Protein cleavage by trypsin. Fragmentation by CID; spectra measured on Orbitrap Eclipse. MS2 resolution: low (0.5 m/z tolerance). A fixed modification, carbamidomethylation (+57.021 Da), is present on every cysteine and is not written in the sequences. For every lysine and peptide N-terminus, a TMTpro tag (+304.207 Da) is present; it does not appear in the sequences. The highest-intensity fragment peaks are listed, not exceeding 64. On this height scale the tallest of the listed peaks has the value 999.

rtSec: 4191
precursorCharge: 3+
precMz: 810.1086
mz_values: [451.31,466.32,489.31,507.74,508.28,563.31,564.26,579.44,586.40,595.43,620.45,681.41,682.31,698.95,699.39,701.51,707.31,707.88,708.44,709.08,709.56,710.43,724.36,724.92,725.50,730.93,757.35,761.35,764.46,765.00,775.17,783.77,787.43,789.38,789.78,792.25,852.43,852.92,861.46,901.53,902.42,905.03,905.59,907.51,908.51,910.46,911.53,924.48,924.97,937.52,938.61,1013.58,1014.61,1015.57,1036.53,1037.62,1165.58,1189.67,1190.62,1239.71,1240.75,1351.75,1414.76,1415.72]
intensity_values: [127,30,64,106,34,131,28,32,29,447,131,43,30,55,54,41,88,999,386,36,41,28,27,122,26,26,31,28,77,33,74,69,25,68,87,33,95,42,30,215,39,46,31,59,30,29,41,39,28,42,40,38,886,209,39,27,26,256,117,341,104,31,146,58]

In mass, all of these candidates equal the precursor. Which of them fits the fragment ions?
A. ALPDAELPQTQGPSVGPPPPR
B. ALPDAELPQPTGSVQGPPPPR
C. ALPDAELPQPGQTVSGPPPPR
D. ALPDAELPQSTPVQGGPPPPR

C, namely ALPDAELPQPGQTVSGPPPPR.

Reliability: firm
Identified fragments:
m/z 451.31: b6++
m/z 466.32: y4+
m/z 489.31: b2+
m/z 507.74: b7++
m/z 563.31: y5+
m/z 564.26: y5+ iso1
m/z 586.40: b3+
m/z 595.43: y12++
m/z 620.45: y6+
m/z 701.51: b4+
m/z 707.31: y7+
m/z 707.88: y14++
m/z 764.46: y15++
m/z 852.43: b14-H2O++
m/z 861.46: b14++
m/z 901.53: b6+
m/z 902.42: b6+ iso1
m/z 905.03: b15++
m/z 907.51: y9+
m/z 908.51: y9+ iso1
m/z 1014.61: b7+
m/z 1015.57: b7+ iso1
m/z 1189.67: y12+
m/z 1190.62: y12+ iso1
m/z 1239.71: b9+
m/z 1240.75: b9+ iso1
m/z 1414.76: y14+
m/z 1415.72: y14+ iso1